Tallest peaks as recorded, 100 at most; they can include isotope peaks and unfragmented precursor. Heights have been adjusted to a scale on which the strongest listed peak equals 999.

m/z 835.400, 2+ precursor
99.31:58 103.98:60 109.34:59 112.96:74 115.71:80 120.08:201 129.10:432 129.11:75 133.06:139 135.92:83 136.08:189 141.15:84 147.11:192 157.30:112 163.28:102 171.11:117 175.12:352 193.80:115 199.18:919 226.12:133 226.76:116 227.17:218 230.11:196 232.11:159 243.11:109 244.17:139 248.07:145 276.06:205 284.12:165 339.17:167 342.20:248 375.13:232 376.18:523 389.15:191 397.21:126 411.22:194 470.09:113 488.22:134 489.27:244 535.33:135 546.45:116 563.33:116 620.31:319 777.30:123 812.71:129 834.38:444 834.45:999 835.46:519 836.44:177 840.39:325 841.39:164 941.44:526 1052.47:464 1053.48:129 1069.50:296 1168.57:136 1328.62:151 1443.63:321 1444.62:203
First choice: IIDC[Carbamidomethyl]VQTGYMLNDK
Conf.: 0.99
Other candidates: none
Formula: C71H116N18O24S2 | Calculated monoisotopic mass: 1668.7851 Da | Bonds covered: 10 of 13 | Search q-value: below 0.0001 | Protein: Protein GrpE (grpE, A0A2D3NEK7) | Location: 176-189 | Observed mass: 1668.785 Da | Order not shown by the fragments: G8-Y9, N12-D13
Assignments: 129.10 (y1-H2O), 136.08 (Imm-Y), 147.11 (y1), 199.18 (a2), 227.17 (b2), 230.11 (QT internal), 248.07 (DC[Carbamidomethyl]-CO internal), 276.06 (DC[Carbamidomethyl] internal), 342.20 (b3), 375.13 (DC[Carbamidomethyl]V internal), 376.18 (y3), 389.15 (IDC[Carbamidomethyl] internal), 488.22 (IDC[Carbamidomethyl]V internal), 489.27 (y4), 620.31 (y5), 840.39 (y7), 841.39 (y7 iso1), 941.44 (y8), 1052.47 (y9-NH3), 1053.48 (y9-NH3 iso1), 1069.50 (y9), 1168.57 (y10), 1443.63 (y12)

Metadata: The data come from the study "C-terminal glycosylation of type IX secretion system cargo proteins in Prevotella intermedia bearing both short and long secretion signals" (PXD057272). The sample was taken from Prevotella intermedia ATCC 25611 = DSM 20706. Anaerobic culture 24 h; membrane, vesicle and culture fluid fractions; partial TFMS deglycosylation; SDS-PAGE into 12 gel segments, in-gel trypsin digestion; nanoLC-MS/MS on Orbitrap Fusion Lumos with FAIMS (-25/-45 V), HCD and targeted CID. The sample: strain: ATCC 25611; medium: brain-heart infusion and tryptic soy broth with hemin, vitamin K and cysteine; time: 24 h growth. Protein cleavage by trypsin. Acquired on Orbitrap Fusion Lumos.